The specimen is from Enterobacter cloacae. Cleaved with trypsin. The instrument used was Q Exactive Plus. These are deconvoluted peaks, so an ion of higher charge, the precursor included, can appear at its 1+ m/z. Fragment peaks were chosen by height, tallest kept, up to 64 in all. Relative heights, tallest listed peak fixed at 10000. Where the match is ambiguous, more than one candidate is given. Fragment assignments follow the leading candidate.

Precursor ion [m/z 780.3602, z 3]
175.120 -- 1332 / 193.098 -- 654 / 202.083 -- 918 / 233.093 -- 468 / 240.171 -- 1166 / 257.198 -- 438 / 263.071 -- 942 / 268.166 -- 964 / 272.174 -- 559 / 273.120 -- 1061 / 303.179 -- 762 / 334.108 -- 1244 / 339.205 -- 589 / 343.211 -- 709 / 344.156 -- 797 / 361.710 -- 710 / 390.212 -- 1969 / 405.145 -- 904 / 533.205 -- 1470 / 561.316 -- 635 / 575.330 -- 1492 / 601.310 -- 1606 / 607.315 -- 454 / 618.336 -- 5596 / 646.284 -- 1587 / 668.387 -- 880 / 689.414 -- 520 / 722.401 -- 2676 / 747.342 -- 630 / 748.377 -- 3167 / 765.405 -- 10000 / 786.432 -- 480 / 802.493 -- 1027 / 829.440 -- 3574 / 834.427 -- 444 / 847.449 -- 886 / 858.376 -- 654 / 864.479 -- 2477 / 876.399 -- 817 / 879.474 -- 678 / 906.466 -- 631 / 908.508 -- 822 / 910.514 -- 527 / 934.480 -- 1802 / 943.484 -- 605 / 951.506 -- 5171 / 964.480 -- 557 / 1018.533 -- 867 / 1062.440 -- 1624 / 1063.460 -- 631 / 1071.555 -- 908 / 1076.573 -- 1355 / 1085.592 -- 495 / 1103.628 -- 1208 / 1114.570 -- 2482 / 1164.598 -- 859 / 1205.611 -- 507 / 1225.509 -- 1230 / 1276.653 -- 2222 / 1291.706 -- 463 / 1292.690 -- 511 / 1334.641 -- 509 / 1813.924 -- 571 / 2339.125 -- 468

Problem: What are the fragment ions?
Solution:
mz,ion
175.12,y1
263.07,b2
303.18,y3
334.11,b3
390.21,y4
405.15,b4
533.21,b5
561.32,y5
601.31,y6-NH3
618.34,y6
646.28,b6
747.34,b7
748.38,y7-NH3
765.41,y7
847.45,y8-NH3
858.38,b8-H2O
864.48,y8
934.48,y9-NH3
951.51,y9
1062.44,b10
1114.57,y10
1225.51,b11

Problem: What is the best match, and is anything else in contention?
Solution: M(ox)DAAQLTEEGYYSVFGK(carb)SGAR
Reliability: probable, 90%

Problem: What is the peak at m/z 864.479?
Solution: At m/z 864.479 the ion is y8, which denotes the last 8 residues (VFGKSGAR), charge 1+.

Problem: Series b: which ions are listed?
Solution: b2, b3, b4, b5, b6, b7, b10 and b11.

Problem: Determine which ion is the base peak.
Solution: It is y7 at m/z 765.405: the last 7 residues (FGKSGAR), charge 1+.

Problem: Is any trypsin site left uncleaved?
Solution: No, none.